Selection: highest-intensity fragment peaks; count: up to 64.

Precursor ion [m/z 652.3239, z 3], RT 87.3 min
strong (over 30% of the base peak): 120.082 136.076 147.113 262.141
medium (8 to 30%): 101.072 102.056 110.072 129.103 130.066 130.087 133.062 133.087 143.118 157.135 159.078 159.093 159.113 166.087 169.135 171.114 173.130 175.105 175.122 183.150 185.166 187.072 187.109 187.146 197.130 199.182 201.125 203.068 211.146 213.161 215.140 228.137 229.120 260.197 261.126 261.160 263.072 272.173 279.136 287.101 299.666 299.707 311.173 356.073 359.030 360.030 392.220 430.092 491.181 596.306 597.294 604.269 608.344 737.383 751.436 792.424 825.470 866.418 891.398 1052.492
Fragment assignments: 147.11 -> y1+ +K; 260.20 -> y2+ +L; 261.16 -> y4++ +FN; 608.34 -> y5+ +S; 737.38 -> y6+ +E; 866.42 -> y7+ +E; 1052.49 -> y9+ +GE; 491.18 -> b4+; 604.27 -> b5+ +L; 129.10 -> y1-H2O+; 130.09 -> y1-NH3+; 102.06 -> imm. E; 120.08 -> imm. F
Assignment: M[Oxidation]VEDLISVGEEESFNLK, very likely
PTMs: oxidation on M1 | Monoisotopic mass: 1953.9241 Da | Intensity explained: 28% | Source protein: HEAT repeat-containing protein 1 (HEATR1, Q9H583) | Order not shown by the fragments: M1-D4, I6-V8, G9-E10, F14-N15

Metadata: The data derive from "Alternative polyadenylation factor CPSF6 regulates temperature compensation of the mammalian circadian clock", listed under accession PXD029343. Taxon: Homo sapiens. Experimental condition: strain: U-2 OS; material: cells. Peptides were generated by digestion with trypsin. Recorded with HCD fragmentation (instrument: Q Exactive HF).